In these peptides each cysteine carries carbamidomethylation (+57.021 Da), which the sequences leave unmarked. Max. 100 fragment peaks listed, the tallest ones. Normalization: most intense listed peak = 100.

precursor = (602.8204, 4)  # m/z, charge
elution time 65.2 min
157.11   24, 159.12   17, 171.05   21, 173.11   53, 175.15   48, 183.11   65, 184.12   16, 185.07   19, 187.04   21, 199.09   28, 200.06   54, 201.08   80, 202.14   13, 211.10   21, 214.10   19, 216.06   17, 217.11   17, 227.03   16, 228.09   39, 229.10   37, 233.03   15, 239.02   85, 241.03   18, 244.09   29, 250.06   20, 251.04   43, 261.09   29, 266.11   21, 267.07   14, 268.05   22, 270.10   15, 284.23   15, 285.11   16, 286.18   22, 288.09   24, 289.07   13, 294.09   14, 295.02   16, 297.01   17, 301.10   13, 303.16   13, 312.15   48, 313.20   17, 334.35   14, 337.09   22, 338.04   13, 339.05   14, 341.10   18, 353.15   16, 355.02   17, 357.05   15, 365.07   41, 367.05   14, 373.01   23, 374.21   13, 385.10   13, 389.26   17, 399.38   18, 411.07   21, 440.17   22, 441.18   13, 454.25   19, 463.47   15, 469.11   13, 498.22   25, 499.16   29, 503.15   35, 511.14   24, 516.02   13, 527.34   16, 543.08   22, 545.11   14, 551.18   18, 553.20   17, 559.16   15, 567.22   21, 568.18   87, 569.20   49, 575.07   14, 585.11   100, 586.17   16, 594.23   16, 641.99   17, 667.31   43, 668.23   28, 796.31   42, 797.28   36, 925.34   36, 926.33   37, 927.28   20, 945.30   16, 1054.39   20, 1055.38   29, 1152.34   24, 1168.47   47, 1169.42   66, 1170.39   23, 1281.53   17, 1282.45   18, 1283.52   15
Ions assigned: 175.15 (y1), 303.16 (y2), 440.17 (y3), 511.14 (y4), 568.18 (y5), 667.31 (y6), 334.35 (y6²⁺), 796.31 (y7), 925.34 (y8), 1054.39 (y9), 1168.47 (y10), 1281.53 (y11), 551.18 (y5-NH3), 211.10 (b2-H2O), 312.15 (b3-H2O), 411.07 (b4-H2O), 201.08 (a2), 285.11 (y2-H2O or y5²⁺)
Proposed sequence: EVTVSPTSVNLINEEEVGAHKR [firm]
Modifications: none
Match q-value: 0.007
Order not fixed by the main ion series: E1-L11

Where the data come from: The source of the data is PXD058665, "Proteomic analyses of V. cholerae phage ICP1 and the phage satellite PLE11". The study covers Vibrio cholerae O1 biovar El Tor str. N16961 and Vibrio phage ICP1_2006_E. Recorded for this sample: strain: ICP1_2006_Dha_E deltaCRISPR deltacas2-3; material: purified ICP1 virions; genotype: PLE-negative host; treatment: infection with ICP1_2006_Dha_E deltaCRISPR deltacas2-3 at MOI 2.5. The enzyme used for digestion was trypsin. Mass spectrometer Orbitrap Fusion Lumos, fragmentation HCD. MS2 resolution: low (0.5 m/z tolerance).